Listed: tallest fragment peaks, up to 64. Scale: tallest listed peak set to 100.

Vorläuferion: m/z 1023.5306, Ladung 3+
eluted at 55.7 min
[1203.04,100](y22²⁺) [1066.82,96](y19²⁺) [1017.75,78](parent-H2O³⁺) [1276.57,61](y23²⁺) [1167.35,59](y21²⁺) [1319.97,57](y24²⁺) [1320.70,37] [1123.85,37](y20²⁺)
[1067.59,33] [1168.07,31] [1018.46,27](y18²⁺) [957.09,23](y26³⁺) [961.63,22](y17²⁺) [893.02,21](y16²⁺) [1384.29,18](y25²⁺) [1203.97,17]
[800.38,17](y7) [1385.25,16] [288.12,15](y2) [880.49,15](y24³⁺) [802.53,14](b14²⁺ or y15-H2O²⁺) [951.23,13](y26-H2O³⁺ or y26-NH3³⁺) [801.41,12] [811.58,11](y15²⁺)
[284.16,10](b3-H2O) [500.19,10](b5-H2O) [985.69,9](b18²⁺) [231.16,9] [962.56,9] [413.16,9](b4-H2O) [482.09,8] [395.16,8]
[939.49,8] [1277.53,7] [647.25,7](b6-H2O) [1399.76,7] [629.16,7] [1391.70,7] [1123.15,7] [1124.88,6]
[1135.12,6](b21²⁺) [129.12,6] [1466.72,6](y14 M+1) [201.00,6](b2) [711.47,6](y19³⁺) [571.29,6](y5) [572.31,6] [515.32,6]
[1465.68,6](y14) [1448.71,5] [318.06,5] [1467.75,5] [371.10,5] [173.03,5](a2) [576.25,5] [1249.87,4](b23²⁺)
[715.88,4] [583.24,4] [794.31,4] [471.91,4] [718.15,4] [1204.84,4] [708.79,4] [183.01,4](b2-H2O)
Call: EATESFASNPIHYRPVAVALDTKGPEIR [99%]
Modified residues: none | Elemental formula: C136H214N38O43 | Monoisotopic mass: 3067.5727 Da | Mass error: -0.9 ppm | Matched intensity: 72% | Backbone bonds with an ion: 17 of 27 | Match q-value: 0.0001 | Stretches of unproven order: E1-A2, P15-V18, A19-D21, T22-K23, G24-E26, I27-R28

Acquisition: The origin of the sample is Xenopus laevis. Sample conditions: material: egg extract; extract: biotinylated H3.3 N-terminal tail peptide pull-down, streptavidin beads. The peptides come from proteins digested with trypsin. Instrument: Orbitrap Fusion (fragmentation by HCD). Fragment m/z values are accurate only to about 0.5.